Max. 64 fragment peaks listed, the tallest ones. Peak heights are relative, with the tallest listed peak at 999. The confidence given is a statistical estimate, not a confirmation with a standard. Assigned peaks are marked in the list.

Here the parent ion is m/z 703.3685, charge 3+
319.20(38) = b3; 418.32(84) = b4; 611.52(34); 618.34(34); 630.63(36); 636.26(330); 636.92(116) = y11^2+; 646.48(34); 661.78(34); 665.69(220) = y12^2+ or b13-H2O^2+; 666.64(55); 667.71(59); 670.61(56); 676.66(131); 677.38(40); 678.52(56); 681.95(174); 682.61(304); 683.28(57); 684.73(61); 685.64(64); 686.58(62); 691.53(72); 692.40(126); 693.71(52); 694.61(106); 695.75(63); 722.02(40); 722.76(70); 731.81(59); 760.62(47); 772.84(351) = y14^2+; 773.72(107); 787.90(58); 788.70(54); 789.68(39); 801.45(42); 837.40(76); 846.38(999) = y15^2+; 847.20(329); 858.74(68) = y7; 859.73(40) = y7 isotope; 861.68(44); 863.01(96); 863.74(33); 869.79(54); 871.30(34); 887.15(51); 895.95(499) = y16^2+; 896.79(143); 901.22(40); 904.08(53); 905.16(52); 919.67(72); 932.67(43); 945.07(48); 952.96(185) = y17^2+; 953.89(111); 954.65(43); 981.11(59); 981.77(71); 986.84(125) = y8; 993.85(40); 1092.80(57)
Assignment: M[+15.9949]GNVFTIGQGTKPW[+31.9898]VSLPK
Assignment confidence: 0.80
Other possibilities: none of these 0.20

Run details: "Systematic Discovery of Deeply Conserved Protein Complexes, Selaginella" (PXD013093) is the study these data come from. The sample material stems from Selaginella moellendorffii. Recorded for this sample: run type: fraction series; material: green tissue; extract: native protein extract, size exclusion chromatography; fraction: SEC fraction 06. Proteins were cut into peptides with trypsin. Data acquired on Orbitrap Fusion Lumos. Fragment masses are of low resolution, good to about 0.5 m/z.